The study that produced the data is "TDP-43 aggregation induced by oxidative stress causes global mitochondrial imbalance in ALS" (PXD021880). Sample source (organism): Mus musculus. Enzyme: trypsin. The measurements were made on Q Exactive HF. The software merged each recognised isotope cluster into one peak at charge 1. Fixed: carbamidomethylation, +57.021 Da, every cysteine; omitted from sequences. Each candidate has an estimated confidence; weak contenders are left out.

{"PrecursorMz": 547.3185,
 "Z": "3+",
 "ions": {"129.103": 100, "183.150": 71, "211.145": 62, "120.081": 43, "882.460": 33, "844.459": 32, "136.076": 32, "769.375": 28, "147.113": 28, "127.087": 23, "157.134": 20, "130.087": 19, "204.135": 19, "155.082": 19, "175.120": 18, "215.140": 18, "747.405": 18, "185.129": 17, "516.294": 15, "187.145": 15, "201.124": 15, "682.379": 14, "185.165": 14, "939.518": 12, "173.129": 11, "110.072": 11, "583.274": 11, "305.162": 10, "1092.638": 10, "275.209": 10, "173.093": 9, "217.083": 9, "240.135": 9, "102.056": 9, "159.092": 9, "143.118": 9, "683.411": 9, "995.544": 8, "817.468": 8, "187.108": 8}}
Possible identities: unidentified
Observed mass: 1638.934 Da